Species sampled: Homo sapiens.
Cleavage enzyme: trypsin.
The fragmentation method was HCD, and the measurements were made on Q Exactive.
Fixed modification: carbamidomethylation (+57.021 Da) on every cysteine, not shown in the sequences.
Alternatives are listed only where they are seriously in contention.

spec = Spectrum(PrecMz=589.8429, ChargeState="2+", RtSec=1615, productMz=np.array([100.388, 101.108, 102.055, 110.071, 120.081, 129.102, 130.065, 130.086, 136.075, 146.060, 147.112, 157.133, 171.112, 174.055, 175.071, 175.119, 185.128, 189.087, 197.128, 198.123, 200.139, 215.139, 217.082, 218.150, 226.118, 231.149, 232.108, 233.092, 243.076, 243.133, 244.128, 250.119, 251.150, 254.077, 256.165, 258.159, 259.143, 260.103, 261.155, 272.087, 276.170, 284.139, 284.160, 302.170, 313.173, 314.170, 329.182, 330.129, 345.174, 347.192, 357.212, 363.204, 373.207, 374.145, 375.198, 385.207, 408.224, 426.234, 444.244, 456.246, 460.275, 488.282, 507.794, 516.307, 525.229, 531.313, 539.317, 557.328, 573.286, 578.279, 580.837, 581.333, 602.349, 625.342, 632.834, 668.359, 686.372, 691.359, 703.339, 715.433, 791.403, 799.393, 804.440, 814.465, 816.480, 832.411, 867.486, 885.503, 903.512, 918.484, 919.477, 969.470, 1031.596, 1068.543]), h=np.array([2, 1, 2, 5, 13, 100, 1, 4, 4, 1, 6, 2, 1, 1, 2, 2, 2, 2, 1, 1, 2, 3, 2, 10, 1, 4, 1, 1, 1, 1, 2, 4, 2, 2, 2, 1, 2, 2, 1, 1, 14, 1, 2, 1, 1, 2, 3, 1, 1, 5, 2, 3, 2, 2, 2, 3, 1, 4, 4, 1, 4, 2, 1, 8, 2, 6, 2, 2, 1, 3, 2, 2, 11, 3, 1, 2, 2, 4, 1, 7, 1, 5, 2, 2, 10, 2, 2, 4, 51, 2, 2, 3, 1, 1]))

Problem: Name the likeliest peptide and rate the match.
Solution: FKSTIAALEAK (0.99)

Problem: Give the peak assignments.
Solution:
101.108 → imm K
102.055 → imm E
120.081 → imm F
129.102 → y1-H2O
130.086 → y1-NH3
147.112 → y1
157.133 → internal-IA-CO
185.128 → internal-IA
189.087 → internal-ST
197.128 → internal-TI-H2O
200.139 → y2-H2O
215.139 → internal-TI
218.150 → y2
243.133 → internal-LE
256.165 → internal-IAA
258.159 → b2-H2O
259.143 → b2-NH3
276.170 → b2
284.160 → internal-STI-H2O
302.170 → internal-STI
314.170 → internal-ALE
329.182 → y3-H2O
347.192 → y3
357.212 → internal-TIAA
363.204 → b3
373.207 → internal-STIA
385.207 → internal-AALE
460.275 → y4
516.307 → y10²⁺
531.313 → y5
580.837 → precursor-H2O²⁺
581.333 → precursor-NH3²⁺
602.349 → y6
715.433 → y7
816.480 → y8
885.503 → y9-H2O
903.512 → y9